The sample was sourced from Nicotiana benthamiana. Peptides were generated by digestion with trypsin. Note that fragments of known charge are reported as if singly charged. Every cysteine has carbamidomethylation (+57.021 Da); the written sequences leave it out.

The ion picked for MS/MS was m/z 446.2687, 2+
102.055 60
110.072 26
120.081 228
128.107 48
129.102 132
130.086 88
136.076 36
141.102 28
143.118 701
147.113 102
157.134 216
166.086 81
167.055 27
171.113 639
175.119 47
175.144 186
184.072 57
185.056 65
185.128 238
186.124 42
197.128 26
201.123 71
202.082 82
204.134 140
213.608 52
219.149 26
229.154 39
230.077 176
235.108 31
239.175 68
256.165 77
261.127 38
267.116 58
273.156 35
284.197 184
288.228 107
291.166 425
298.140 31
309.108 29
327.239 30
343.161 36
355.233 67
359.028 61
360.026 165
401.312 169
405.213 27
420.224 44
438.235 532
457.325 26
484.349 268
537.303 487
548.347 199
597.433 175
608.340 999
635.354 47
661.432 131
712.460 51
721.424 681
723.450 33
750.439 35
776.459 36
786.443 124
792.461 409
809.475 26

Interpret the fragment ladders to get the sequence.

The 2+ precursor ion, m/z 446.2687, has neutral mass 890.523 Da.

y series (read from the C-terminus; start 19.018, water plus a proton):
y1 147.113: +128.095 = K
y2 204.134: +57.021 = G
y3 291.166: +87.032 = S
y4 438.235: +147.069 = F
y5 537.303: +99.068 = V
y6 608.340: +71.037 = A
y7 721.424: +113.084 = L/I
y8 792.461: +71.037 = A
The last y ion falls 99.07 short of MH+, which corresponds to V

b series, read from the N-terminus, beginning at a proton (1.007):
b2 171.113: +170.106 = possibly A + V, or G + L/I
b3 284.197: +113.084 = L/I
b4 355.233: +71.036 = A

Peptide matched to the spectrum: VAIAVFSGK, computed mass 890.523 Da. These steps cannot tell L from I.

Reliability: 0.99
Annotated peaks: 147.113 y1, 204.134 y2, 291.166 y3, 438.235 y4, 537.303 y5, 608.340 y6, 721.424 y7, 792.461 y8, 171.113 b2, 284.197 b3, 355.233 b4, 129.102 y1-H2O, 130.086 y1-NH3, 186.124 y2-H2O, 273.156 y3-H2O, 420.224 y4-H2O, 143.118 a2, 327.239 a4, 157.134 int. AI-CO, 185.128 int. AI, 235.108 int. FS, 256.165 int. AIA, 405.213 int. AVFS, 120.081 immonium F